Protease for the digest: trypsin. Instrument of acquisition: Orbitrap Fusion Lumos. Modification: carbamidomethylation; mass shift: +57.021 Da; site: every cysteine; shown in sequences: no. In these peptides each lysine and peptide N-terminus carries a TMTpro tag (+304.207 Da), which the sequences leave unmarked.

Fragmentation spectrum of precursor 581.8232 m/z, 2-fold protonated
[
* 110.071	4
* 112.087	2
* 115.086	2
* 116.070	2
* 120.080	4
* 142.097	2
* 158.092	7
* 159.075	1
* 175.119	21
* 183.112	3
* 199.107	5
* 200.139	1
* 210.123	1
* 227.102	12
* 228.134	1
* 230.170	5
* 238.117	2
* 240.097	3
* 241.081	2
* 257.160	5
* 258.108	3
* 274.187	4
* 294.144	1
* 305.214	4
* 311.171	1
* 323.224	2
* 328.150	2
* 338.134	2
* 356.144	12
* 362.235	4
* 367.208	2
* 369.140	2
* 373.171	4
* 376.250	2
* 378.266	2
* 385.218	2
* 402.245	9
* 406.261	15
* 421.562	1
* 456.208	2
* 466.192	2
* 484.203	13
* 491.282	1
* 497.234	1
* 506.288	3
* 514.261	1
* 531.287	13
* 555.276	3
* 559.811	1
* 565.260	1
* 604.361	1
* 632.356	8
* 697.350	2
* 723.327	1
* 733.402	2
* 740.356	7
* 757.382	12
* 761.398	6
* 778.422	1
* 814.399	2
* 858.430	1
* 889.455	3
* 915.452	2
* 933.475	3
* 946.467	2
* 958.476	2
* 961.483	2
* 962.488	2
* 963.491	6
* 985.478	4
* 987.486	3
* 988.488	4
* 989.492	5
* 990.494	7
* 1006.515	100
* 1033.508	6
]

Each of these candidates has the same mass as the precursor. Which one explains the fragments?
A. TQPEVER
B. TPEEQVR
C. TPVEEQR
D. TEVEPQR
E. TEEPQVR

Option: B; peptide: TPEEQVR. How many b and y ions does each candidate match? 3 for A, 9 for B, 3 for C, 3 for D and 7 for E.

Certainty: very high, 99%
Fragment ions: 112.087 = R-NH3 immonium, 158.092 = y1-NH3, 175.119 = y1, 257.160 = y2-NH3, 274.187 = y2, 305.214 = cleaved tag, 338.134 = int PEE-H2O, 356.144 = int PEE, 378.266 = a1, 385.218 = y3-NH3, 402.245 = y3, 406.261 = b1, 484.203 = int PEEQ, 514.261 = y4-NH3, 531.287 = y4, 604.361 = a3, 632.356 = b3, 733.402 = a4, 740.356 = y6-NH3, 757.382 = y6, 761.398 = b4, 889.455 = b5